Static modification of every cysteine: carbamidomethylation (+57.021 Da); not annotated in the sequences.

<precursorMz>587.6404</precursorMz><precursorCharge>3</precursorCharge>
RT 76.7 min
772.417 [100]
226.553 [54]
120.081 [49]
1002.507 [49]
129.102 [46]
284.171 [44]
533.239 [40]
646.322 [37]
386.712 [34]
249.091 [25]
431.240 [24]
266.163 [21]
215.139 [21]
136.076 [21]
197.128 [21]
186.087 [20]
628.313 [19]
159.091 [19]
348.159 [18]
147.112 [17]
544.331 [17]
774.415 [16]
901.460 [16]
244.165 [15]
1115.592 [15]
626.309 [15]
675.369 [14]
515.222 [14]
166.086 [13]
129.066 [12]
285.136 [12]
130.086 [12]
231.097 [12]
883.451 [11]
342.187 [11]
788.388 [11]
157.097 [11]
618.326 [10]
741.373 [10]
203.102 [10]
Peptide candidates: {"M(ox)TVGQILTEPMLFHK": "99%"}
Elemental formula: C79H129N19O22S2 | Error: -0.4 ppm | Explained intensity: 78% | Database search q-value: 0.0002 | Protein's organism: Fervidobacterium pennivorans | Observed mass: 1759.899 Da
Assignments:
772.417 [100] [y6]
226.553 [54] [unassigned]
120.081 [49] [imm F]
1002.507 [49] [y8]
129.102 [46] [y1-H2O]
284.171 [44] [y2]
533.239 [40] [b5]
646.322 [37] [b6]
386.712 [34] [y6^2+]
249.091 [25] [b2]
431.240 [24] [y3]
266.163 [21] [y2-H2O]
215.139 [21] [int LT]
136.076 [21] [unassigned]
197.128 [21] [int LT-H2O]
186.087 [20] [int GQ]
628.313 [19] [b6-H2O]
159.091 [19] [unassigned]
348.159 [18] [b3]
147.112 [17] [y1]
544.331 [17] [unassigned]
774.415 [16] [unassigned]
901.460 [16] [y7]
244.165 [15] [unassigned]
1115.592 [15] [y9]
626.309 [15] [int PMLFH]
675.369 [14] [y5]
515.222 [14] [unassigned]
166.086 [13] [unassigned]
129.066 [12] [unassigned]
285.136 [12] [int FH]
130.086 [12] [y1-NH3]
231.097 [12] [int TE]
883.451 [11] [y7-H2O]
342.187 [11] [int PML]
788.388 [11] [unassigned]
157.097 [11] [int VG]
618.326 [10] [a6]
741.373 [10] [unassigned]
203.102 [10] [int TE-CO]

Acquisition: The sample originates from Fervidobacterium pennivorans DSM 9078. Experimental condition: strain: DSM 9078; genome: CP003260. Enzyme: trypsin. Data were collected on Orbitrap Exploris 480.